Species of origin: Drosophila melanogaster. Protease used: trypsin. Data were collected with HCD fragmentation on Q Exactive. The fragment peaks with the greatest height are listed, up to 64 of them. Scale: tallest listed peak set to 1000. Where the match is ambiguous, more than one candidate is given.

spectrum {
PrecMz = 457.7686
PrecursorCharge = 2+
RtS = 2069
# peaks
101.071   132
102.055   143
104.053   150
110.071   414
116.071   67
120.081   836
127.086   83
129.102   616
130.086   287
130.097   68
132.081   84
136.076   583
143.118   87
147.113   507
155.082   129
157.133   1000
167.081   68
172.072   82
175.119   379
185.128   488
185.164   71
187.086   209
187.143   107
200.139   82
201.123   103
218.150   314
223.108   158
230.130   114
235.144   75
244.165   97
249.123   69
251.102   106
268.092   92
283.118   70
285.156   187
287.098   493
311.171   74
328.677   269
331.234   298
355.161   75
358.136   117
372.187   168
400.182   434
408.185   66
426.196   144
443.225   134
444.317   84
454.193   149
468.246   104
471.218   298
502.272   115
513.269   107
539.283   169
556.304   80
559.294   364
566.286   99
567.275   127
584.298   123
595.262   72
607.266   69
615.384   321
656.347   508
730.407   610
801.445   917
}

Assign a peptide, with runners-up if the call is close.
IADGNLIAK
ID confidence: firm, 99%

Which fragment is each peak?
147.113 is y(1), 218.150 is y(2), 331.234 is y(3), 444.317 is y(4), 615.384 is y(6), 730.407 is y(7), 801.445 is y(8), 185.128 is b(2), 471.218 is b(5), 584.298 is b(6), 129.102 is y(1)-18, 130.086 is y(1)-17, 200.139 is y(2)-18, 201.123 is y(2)-17, 454.193 is b(5)-17, 567.275 is b(6)-17, 157.133 is a(2), 443.225 is a(5), 556.304 is a(6), 285.156 is internal-GNL, 287.098 is internal-DGN, 358.136 is internal-ADGN, 400.182 is internal-DGNL